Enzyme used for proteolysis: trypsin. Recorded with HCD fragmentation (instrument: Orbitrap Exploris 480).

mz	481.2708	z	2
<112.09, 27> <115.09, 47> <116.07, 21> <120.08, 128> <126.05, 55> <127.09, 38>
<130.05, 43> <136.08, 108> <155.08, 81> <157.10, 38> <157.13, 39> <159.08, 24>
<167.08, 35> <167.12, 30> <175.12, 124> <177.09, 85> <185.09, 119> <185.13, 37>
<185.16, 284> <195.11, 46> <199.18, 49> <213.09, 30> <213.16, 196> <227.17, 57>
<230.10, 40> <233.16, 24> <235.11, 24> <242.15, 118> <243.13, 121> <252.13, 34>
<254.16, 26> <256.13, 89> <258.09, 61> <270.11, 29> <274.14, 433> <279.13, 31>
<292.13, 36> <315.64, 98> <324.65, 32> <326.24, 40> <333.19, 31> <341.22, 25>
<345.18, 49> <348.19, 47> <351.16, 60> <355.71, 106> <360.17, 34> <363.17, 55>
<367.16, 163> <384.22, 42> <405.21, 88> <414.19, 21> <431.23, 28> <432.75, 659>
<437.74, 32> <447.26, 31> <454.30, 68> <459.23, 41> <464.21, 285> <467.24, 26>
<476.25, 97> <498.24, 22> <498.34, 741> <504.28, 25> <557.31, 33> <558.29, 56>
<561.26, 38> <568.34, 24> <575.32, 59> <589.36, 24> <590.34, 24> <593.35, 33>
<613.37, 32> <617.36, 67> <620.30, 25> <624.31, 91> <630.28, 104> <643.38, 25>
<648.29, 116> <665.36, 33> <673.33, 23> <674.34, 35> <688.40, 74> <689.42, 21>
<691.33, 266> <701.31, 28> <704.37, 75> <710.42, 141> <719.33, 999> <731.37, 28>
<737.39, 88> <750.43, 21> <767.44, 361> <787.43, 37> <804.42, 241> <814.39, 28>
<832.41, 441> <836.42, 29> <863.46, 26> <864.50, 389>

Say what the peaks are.
y1	175.12
y4	498.34
y5	613.37
y6	710.42
y6²⁺	355.71
y7	767.44
y7²⁺	384.22
y8	864.50
y8²⁺	432.75
b2	195.11
b3	252.13
b5	464.21
b6	561.26
b7	674.34
b8	787.43
a2	167.12
GPD internal	270.11
PGPD internal	367.16
imm R-NH3	112.09

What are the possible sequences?
PPGPDPLLR [90%]

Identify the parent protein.
Pro-interleukin-16 (IL16, Q14005), residues 935 to 943.

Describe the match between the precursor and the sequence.
Calculated m/z 481.2769 implies an error of -12.7 ppm.

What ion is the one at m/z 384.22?
Peak m/z 384.22 -> y7²⁺: the last 7 residues (GPDPLLR), charge 2+.